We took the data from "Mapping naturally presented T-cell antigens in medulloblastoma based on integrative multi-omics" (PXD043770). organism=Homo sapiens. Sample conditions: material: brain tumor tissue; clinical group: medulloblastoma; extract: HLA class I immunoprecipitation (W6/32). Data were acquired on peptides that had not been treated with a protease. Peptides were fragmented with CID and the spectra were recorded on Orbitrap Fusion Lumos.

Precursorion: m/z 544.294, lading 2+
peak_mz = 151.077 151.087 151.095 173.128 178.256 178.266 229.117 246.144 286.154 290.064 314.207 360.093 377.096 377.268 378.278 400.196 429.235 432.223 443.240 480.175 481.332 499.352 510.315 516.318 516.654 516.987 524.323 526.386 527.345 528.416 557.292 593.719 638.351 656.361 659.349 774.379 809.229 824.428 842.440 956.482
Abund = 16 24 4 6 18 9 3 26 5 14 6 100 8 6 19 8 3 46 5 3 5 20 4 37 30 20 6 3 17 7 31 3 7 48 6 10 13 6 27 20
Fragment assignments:
y(2)+: 246.144
y(3)+: 432.223
y(5)+: 659.349
y(6)+: 774.379
b(3)+: 314.207
b(4)+: 429.235
b(5)+: 557.292
b(6)+: 656.361
b(7)+: 842.440
b(8)+: 956.482
y(2)-NH3+: 229.117
b(6)-H2O+: 638.351
b(7)-H2O+: 824.428
a(2)+: 173.128
VWN internal: 400.196
Ranked matches:
#1 SILDQVWNI (prob. 0.99)
Modified residues: none
Theoretical neutral mass: 1086.5710 Da
Matched intensity: 39%
Bonds covered: 6 of 8
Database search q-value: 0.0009
Protein: Cell growth-regulating nucleolar protein (LYAR, Q9NX58)
Species: Homo sapiens
Precursor neutral mass: 1086.573 Da